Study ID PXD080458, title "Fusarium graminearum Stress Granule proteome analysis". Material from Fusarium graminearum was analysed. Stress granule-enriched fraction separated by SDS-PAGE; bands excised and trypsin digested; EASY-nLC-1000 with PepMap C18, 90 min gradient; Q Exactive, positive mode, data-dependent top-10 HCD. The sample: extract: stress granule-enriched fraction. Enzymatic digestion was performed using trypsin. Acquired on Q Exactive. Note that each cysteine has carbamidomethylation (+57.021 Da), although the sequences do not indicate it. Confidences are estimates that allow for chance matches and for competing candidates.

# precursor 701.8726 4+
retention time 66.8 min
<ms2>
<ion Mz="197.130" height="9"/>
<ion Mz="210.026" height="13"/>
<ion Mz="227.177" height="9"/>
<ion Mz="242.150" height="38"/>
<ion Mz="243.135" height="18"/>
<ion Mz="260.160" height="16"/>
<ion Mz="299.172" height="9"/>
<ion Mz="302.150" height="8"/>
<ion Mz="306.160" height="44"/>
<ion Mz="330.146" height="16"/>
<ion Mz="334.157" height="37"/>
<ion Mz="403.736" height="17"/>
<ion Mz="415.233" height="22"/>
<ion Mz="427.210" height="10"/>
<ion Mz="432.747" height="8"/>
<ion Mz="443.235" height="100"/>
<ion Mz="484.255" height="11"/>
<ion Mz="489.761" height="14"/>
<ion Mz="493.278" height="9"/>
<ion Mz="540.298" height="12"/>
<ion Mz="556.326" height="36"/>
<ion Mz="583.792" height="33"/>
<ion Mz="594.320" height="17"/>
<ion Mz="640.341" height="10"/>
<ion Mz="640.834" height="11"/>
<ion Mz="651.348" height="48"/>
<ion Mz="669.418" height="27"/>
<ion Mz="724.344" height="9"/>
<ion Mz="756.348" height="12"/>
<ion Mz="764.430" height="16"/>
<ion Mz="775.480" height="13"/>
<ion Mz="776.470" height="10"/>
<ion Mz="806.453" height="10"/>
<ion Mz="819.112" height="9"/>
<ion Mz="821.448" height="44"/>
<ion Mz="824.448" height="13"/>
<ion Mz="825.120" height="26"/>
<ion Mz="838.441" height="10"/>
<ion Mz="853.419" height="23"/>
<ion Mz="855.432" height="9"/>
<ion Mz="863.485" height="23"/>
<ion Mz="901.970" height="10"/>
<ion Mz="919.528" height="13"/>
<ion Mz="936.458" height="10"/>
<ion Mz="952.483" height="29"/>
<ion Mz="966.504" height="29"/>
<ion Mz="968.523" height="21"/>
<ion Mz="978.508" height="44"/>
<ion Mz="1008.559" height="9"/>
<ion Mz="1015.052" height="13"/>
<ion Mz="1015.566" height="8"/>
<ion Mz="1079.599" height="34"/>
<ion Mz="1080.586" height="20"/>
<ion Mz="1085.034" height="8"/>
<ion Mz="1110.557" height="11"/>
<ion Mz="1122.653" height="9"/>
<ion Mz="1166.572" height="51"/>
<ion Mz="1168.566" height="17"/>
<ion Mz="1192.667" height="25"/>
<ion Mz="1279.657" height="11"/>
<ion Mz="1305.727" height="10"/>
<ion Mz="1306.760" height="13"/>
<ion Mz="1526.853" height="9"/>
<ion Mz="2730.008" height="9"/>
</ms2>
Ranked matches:
  FWADALRPNDLLLIGMDGHILPGNR, probability 90%
Modified residues: none | Chemical formula: C127H198N36O34S | Monoisotopic mass: 2803.4592 Da | Error: +0.7 ppm | Share of listed intensity explained: 41% | Bond coverage: 10 of 24 | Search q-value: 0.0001 | Source protein: 4-dimethylallyltryptophan N-methyltransferase (FUG_LOCUS684, A0A4E9DI29) | Location: 196-220 | Species: Gibberella zeae | Observed mass: 2803.461 Da | Order taken from the database: F1-W2, A3-D10, G15-M16, P22-R25
Marked peaks: internal LL 227.177, a2 306.160, b2 334.157, y7^2+ 403.736, y4 443.235, y9^2+ 489.761, y15^3+ 540.298, y5 556.326, y11^2+ 583.792, y12^2+ 640.341, y6 669.418, y7 806.453, y23^3+ 824.448, y8 863.485, y9 978.508, y11 1166.572, b10-H2O 1168.566, y12 1279.657